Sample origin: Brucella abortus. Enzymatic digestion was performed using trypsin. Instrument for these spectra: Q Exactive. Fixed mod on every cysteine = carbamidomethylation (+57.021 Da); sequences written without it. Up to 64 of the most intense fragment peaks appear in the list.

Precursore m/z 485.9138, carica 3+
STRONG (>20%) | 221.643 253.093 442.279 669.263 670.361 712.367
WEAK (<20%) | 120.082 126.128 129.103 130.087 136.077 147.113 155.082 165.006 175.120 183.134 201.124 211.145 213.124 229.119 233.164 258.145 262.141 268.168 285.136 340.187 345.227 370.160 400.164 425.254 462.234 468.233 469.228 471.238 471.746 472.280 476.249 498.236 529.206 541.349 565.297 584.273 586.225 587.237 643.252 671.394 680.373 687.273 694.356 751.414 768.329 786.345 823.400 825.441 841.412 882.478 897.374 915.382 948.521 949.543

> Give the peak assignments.
175.120 -> y1 +R, 345.227 -> y3 +GL, 442.279 -> y4 +P, 221.643 -> y4 2+, 541.349 -> y5 +V, 253.093 -> b2 +DH, 400.164 -> b3 +F, 529.206 -> b4 +E, 586.225 -> b5 +G, 687.273 -> b6 +T, 786.345 -> b7 +V, 915.382 -> b8 +E, 425.254 -> y4-NH3, 669.263 -> b6-H2O, 768.329 -> b7-H2O, 897.374 -> b8-H2O, 155.082 -> internal PG, 201.124 -> internal TV, 229.119 -> internal VE, 258.145 -> internal GTV, 268.168 -> internal PGL, 285.136 -> internal HF, 120.082 -> F immonium

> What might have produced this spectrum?
DHFEGTVEVPGLR
Chance of being right: 99%

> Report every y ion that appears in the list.
y1, y3, y4 and y5.

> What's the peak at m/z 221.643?
Peak m/z 221.643 -> y4 2+: the last 4 residues (PGLR), charge 2+.

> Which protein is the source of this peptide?
Uncharacterized protein (BruAb1_0739, Q57E21), residues 81 to 93.